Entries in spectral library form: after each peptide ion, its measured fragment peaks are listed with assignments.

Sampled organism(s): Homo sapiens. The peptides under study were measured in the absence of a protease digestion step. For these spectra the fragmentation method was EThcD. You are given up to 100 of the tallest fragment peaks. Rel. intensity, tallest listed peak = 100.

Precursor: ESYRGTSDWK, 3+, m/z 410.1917
BEGIN PEAKS
mass=118.491 y=13
mass=123.881 y=12
mass=133.618 y=16
mass=146.551 y=47
mass=178.254 y=88
mass=178.273 y=46
mass=217.082 y=27 ion=b2
mass=238.300 y=27
mass=256.287 y=28
mass=333.193 y=27 ion=y2
mass=388.211 y=28
mass=403.884 y=79
mass=424.749 y=28
mass=455.178 y=29
mass=483.264 y=29
mass=494.259 y=29
mass=535.256 y=32 ion=y4
mass=547.814 y=30
mass=550.280 y=39
mass=555.817 y=74
mass=572.343 y=41
mass=577.272 y=73
mass=577.805 y=49
mass=620.282 y=44 ion=z5
mass=636.081 y=31
mass=657.319 y=39
mass=677.305 y=32 ion=z6
mass=693.331 y=45 ion=y6
mass=711.345 y=44 ion=c6
mass=712.333 y=34
mass=798.369 y=59 ion=c7
mass=800.531 y=29
mass=819.445 y=62
mass=820.412 y=39
mass=821.963 y=33
mass=833.401 y=50 ion=z7
mass=848.179 y=29
mass=852.734 y=28
mass=969.538 y=80
mass=1099.482 y=100 ion=c9
mass=1106.760 y=27
mass=1170.557 y=48
END PEAKS
Probability: 99%

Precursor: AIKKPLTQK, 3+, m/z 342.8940
BEGIN PEAKS
mass=119.677 y=4
mass=129.102 y=17 ion=y1-18
mass=146.551 y=12
mass=146.563 y=5
mass=147.113 y=4 ion=y1
mass=157.134 y=35 ion=a2
mass=170.748 y=4
mass=178.251 y=7
mass=178.268 y=15
mass=201.124 y=76
mass=214.982 y=12
mass=216.979 y=10
mass=234.988 y=7
mass=248.355 y=7
mass=265.032 y=12
mass=298.866 y=7
mass=302.173 y=13
mass=320.900 y=7
mass=330.250 y=27 ion=c3
mass=331.250 y=7
mass=344.977 y=19
mass=345.180 y=8
mass=360.029 y=60
mass=361.027 y=100
mass=376.221 y=7 ion=y3
mass=377.215 y=7
mass=378.229 y=10
mass=415.325 y=7
mass=421.777 y=27 ion=y7^2+
mass=430.230 y=43
mass=449.298 y=85 ion=c8^2+
mass=455.790 y=11
mass=457.607 y=7
mass=470.292 y=10
mass=478.821 y=9
mass=555.398 y=50 ion=c5
mass=586.358 y=21 ion=y5
mass=629.014 y=8
mass=668.483 y=76 ion=c6
mass=678.407 y=10
mass=697.458 y=8
mass=698.430 y=42 ion=z6
mass=714.463 y=14
mass=769.530 y=100 ion=c7
mass=826.530 y=18 ion=z7
mass=828.529 y=9
mass=853.575 y=10
mass=881.579 y=7
mass=897.591 y=27 ion=c8
END PEAKS
Probability: 99%